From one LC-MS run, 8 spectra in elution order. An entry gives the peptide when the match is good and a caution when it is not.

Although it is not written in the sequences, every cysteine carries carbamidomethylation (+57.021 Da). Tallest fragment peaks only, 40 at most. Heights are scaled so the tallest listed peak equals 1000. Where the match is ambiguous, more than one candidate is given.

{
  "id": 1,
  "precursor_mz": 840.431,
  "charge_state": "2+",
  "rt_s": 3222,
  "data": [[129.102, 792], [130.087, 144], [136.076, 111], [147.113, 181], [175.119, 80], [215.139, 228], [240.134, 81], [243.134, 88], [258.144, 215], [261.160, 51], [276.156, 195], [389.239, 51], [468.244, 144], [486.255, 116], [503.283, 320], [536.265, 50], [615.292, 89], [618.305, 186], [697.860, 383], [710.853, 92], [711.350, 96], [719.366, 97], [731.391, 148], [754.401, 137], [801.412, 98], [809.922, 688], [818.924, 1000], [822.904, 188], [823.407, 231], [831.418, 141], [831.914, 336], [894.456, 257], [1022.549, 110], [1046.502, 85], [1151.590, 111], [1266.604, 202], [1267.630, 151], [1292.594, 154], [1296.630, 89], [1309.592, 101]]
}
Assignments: 147.113 -> y1 +K; 276.156 -> y2 +E; 389.239 -> y3 +L; 503.283 -> y4 +N; 618.305 -> y5 +D; 731.391 -> y6 +I; 894.456 -> y7 +Y; 1022.549 -> y8 +K; 1151.590 -> y9 +E; 1266.604 -> y10 +D; 697.860 -> y11(2+) +K; 754.401 -> y12(2+) +I; 129.102 -> y1-H2O; 130.087 -> y1-NH3; 486.255 -> y4-NH3; 258.144 -> a2; 831.418 -> precursor-H2O(2+); 831.914 -> precursor-NH3(2+); 215.139 -> LE-CO internal; 243.134 -> LE internal; 136.076 -> Y immonium
Suggested sequence: [Carbamyl]-EIKDEKYIDNLEK
Match confidence: secure
Mods: carbamylation on the N-terminus | Theoretical neutral mass: 1678.8414 Da | Measured neutral mass: 1678.847 Da | Stretches of unproven order: none

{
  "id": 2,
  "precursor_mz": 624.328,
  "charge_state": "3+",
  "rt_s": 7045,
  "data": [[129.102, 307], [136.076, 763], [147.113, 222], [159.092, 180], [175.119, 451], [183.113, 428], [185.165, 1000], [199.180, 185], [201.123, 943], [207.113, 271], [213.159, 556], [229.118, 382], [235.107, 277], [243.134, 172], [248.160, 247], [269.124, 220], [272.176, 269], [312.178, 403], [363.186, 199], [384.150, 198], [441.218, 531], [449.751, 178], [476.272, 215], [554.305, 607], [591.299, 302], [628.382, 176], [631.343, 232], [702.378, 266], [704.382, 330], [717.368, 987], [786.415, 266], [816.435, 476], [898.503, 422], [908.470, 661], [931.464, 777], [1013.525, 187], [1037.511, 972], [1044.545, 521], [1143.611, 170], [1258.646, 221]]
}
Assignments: 175.119 -> y1 +R; 312.178 -> y2 +H; 441.218 -> y3 +E; 554.305 -> y4 +I; 717.368 -> y5 +Y; 816.435 -> y6 +V; 931.464 -> y7 +D; 1044.545 -> y8 +L; 1143.611 -> y9 +V; 1258.646 -> y10 +D; 185.165 -> VL-CO internal; 201.123 -> LD-CO internal; 213.159 -> VL internal; 229.118 -> LD internal; 243.134 -> IE internal; 136.076 -> Y immonium
Suggested sequence: [Carbamyl]-EVVNKDVLDVYIEHR
Match confidence: secure
Mods: carbamylation on the N-terminus | Theoretical neutral mass: 1869.9585 Da | Measured neutral mass: 1869.962 Da | Stretches of unproven order: E1-K5

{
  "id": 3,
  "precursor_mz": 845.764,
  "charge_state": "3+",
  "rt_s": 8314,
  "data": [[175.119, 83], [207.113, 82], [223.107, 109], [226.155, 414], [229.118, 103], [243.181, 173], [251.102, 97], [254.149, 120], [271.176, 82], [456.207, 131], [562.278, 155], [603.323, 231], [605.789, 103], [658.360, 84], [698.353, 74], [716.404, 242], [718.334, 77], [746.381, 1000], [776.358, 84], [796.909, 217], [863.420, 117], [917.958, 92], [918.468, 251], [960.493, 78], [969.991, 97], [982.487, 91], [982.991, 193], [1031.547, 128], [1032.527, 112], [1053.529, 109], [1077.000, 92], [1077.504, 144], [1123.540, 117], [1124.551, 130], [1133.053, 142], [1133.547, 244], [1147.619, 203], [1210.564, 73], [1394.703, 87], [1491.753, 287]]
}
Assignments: 175.119 -> y1 +R; 603.323 -> y5; 716.404 -> y6 +L; 918.468 -> y8 +SD; 1031.547 -> y9 +L; 1394.703 -> y12 +PEH; 1491.753 -> y13 +P; 746.381 -> y13(2+); 796.909 -> y14(2+) +T; 917.958 -> y16(2+) +EL; 982.487 -> y17(2+) +E; 1133.053 -> y20(2+) +SDV; 271.176 -> b2 +[Carbamyl]-KV; 254.149 -> b2-NH3; 456.207 -> b4-NH3; 1124.551 -> b10-NH3; 562.278 -> b10-H2O(2+); 243.181 -> a2; 229.118 -> VE internal; 982.991 -> y17(2+) M+1; 1133.547 -> y20(2+) M+1
Suggested sequence: [Carbamyl]-KVSDVEELTPPEHLSDLPPFSR
Match confidence: secure
Mods: carbamylation on the N-terminus | Theoretical neutral mass: 2534.2653 Da | Measured neutral mass: 2534.270 Da | Stretches of unproven order: K1-V2, S3-V5, E7-L8, P11-H13, S15-D16, P18-S21

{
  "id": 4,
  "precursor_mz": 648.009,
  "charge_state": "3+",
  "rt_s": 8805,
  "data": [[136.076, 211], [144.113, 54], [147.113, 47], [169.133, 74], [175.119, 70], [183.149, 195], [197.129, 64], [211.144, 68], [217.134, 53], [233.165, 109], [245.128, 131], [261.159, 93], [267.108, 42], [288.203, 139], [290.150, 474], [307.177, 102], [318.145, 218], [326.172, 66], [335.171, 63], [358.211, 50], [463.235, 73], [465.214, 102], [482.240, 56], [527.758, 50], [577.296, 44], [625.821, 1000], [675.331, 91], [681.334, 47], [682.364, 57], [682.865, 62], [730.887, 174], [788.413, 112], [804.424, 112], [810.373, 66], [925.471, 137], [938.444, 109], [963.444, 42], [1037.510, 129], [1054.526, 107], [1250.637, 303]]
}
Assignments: 175.119 -> y1 +R; 288.203 -> y2 +I; 675.331 -> y5 +EEE; 788.413 -> y6 +L; 925.471 -> y7 +H; 463.235 -> y7(2+); 527.758 -> y8(2+) +E; 577.296 -> y9(2+) +V; 1250.637 -> y10 +P; 625.821 -> y10(2+); 682.364 -> y11(2+) +I; 730.887 -> y12(2+) +P; 804.424 -> y13(2+) +F; 335.171 -> b2 +[Carbamyl]-KY; 482.240 -> b3 +F; 290.150 -> b4(2+) +P; 318.145 -> b2-NH3; 465.214 -> b3-NH3; 144.113 -> a1; 307.177 -> a2; 169.133 -> PV-CO internal; 183.149 -> PI-CO internal; 197.129 -> PV internal; 211.144 -> PI internal; 217.134 -> FP-CO internal; 245.128 -> FP internal; 267.108 -> EH internal; 326.172 -> PVE internal; 358.211 -> FPI internal; 136.076 -> Y immonium; 682.865 -> y11(2+) M+1
Suggested sequence: [Carbamyl]-KYFPIPVEHLEEEIR
Match confidence: secure
Mods: carbamylation on the N-terminus | Theoretical neutral mass: 1940.9996 Da | Measured neutral mass: 1941.005 Da | Stretches of unproven order: K1-Y2

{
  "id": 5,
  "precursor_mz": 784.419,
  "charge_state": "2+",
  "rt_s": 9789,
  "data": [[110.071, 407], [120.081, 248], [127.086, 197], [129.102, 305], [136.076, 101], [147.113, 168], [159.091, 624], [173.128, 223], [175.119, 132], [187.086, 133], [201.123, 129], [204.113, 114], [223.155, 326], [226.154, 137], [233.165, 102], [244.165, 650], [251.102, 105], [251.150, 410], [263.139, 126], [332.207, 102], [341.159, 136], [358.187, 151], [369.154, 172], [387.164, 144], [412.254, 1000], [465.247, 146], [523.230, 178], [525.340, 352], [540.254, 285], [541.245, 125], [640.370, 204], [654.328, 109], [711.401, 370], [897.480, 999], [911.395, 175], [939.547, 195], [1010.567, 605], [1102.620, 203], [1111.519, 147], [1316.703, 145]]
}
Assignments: 147.113 -> y1 +K; 244.165 -> y2 +P; 412.254 -> y4 +PA; 525.340 -> y5 +I; 640.370 -> y6 +D; 711.401 -> y7 +A; 897.480 -> y8 +W; 1010.567 -> y9 +I; 387.164 -> b3 +EAW; 129.102 -> y1-H2O; 226.154 -> y2-H2O; 369.154 -> b3-H2O; 540.254 -> b4-H2O; 541.245 -> b4-NH3; 654.328 -> b5-NH3; 358.187 -> WK[Carbamyl] internal; 159.091 -> W immonium
Suggested sequence: EAWK[Carbamyl]IWADIPAPK
Match confidence: favoured
Other possibilities: [Carbamyl]-EAWKIWADIPAPK, outside chance
Measured neutral mass: 1566.823 Da

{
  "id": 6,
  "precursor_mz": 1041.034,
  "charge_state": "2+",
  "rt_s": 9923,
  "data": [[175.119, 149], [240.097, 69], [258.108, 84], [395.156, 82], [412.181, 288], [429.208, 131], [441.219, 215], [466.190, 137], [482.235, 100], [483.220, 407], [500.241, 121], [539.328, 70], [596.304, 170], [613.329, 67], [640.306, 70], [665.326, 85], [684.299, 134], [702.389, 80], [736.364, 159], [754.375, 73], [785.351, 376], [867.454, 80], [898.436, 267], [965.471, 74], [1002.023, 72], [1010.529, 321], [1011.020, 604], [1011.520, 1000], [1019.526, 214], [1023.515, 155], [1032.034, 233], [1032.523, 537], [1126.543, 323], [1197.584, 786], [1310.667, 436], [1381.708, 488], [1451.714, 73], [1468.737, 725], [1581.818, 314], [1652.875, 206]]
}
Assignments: 175.119 -> y1 +R; 441.219 -> y3 +HE; 684.299 -> y5 +NE; 785.351 -> y6 +T; 898.436 -> y7 +L; 1011.520 -> y8 +L; 1126.543 -> y9 +D; 1197.584 -> y10 +A; 1310.667 -> y11 +I; 1381.708 -> y12 +A; 1468.737 -> y13 +S; 1581.818 -> y14 +L; 258.108 -> b2 +QE; 429.208 -> b3 +K[Carbamyl]; 500.241 -> b4 +A; 613.329 -> b5 +L; 1451.714 -> y13-NH3; 240.097 -> b2-H2O; 412.181 -> b3-NH3; 482.235 -> b4-H2O; 483.220 -> b4-NH3; 596.304 -> b5-NH3; 754.375 -> b7-NH3; 867.454 -> b8-NH3; 1032.034 -> precursor-H2O(2+); 1032.523 -> precursor-NH3(2+)
Suggested sequence: QEK[Carbamyl]ALSAIADLLTNEHER
Match confidence: favoured
Other possibilities: [Carbamyl]-QEKALSAIADLLTNEHER, outside chance
Measured neutral mass: 2080.053 Da

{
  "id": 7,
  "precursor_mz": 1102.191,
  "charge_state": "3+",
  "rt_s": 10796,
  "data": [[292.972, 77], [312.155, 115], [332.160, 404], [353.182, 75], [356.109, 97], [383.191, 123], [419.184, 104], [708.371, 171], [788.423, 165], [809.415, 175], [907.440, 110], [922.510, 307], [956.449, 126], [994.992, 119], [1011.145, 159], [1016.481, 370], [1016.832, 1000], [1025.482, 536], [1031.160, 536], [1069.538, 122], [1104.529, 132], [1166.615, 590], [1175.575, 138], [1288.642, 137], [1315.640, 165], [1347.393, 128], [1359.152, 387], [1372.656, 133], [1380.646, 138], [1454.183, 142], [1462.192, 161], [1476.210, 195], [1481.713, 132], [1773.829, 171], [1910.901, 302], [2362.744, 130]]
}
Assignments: 708.371 -> y6; 809.415 -> y7 +T; 922.510 -> y8 +L; 1166.615 -> y10 +PF; 1481.713 -> y13 +NNS; 1773.829 -> y15 +YE; 1910.901 -> y16 +H; 1069.538 -> y18(2+) +KV; 1016.481 -> y26(3+); 332.160 -> PAY internal
Suggested sequence: [Carbamyl]-DVPAYSQDTFKVHYENNSPFLTITSMTR
Match confidence: probable
Mods: carbamylation on the N-terminus | Theoretical neutral mass: 3303.5506 Da | Measured neutral mass: 3303.551 Da | Stretches of unproven order: D1-V2, P3-F10, K11-V12, Y14-E15, N16-S18, P19-F20, I23-R28

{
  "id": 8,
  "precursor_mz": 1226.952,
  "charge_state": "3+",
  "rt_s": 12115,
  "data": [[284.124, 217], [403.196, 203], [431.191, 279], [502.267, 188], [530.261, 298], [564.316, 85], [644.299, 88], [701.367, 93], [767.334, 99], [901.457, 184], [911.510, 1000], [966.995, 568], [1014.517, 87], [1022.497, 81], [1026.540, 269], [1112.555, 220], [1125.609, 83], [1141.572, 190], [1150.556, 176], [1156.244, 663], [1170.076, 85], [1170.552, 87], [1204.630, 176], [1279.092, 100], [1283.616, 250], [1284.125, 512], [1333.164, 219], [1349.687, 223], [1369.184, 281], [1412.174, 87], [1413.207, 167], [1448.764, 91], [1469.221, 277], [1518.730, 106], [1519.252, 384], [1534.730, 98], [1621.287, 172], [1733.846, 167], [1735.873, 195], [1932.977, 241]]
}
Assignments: 564.316 -> y4; 701.367 -> y5 +H; 911.510 -> y7 +PI; 1026.540 -> y8 +D; 1125.609 -> y9 +V; 1349.687 -> y11 +SH; 1448.764 -> y12 +V; 1932.977 -> y17; 966.995 -> y17(2+); 1112.555 -> y19(2+) +YQ; 1170.076 -> y20(2+) +D; 1283.616 -> y22(2+) +IN; 1333.164 -> y23(2+) +V; 1412.174 -> y25(2+) +SA; 1469.221 -> y26(2+) +N; 1518.730 -> y27(2+) +V; 1733.846 -> y31(2+); 1014.517 -> b10; 1022.497 -> y18-NH3(2+); 284.124 -> PEG internal; 431.191 -> PEGF internal; 530.261 -> PEGFV internal; 644.299 -> PEGFVN internal; 1284.125 -> y22(2+) M+1
Suggested sequence: VIPEGFVNSAVINDYQPGGCIVSHVDPIHIFER
Match confidence: secure
Mods: only the fixed ones | Theoretical neutral mass: 3677.8301 Da | Measured neutral mass: 3677.834 Da | Stretches of unproven order: V1-I2, P3-F6, S9-A10, I12-N13, Y15-Q16, P17-I21, S23-H24, P27-I28, I30-R33

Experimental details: Species sampled: Homo sapiens. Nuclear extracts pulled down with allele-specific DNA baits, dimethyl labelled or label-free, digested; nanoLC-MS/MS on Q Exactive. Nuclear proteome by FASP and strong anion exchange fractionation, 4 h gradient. Sample details: strain: LoVo. Digestion was done with trypsin. Ions fragmented via HCD.